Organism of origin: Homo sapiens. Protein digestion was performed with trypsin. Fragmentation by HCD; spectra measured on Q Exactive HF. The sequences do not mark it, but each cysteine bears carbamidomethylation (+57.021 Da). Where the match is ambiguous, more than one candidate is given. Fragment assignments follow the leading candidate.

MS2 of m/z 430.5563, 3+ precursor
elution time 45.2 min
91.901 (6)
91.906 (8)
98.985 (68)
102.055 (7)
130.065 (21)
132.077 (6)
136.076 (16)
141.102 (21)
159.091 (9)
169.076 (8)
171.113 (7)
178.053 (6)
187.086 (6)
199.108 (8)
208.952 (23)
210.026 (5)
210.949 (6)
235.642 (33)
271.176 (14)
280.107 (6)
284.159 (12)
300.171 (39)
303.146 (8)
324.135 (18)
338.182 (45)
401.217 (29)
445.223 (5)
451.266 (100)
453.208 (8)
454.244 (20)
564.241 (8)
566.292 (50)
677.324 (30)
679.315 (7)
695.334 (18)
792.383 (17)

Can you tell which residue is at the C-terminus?
Leucine or isoleucine, written L/I.

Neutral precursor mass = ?
1288.647 Da, the result of (m/z minus 1.00728) times 3.

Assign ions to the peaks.
imm. E 102.055, imm. Y 136.076, imm. W 159.091, internal-TP-CO 171.113, internal-TP 199.108, y2-NH3 271.176, b2 300.171, b3 401.217, y7²⁺ 445.223, y3 451.266, internal-EDYR 564.241, y4 566.292, y5-H2O 677.324, y5 695.334, y6 792.383

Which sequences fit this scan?
LWTPPEDYRL - very high

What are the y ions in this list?
y3, y4, y5, y6 and y7.

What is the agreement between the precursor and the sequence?
m/z (calc) = 430.5557; error = +1.5 ppm.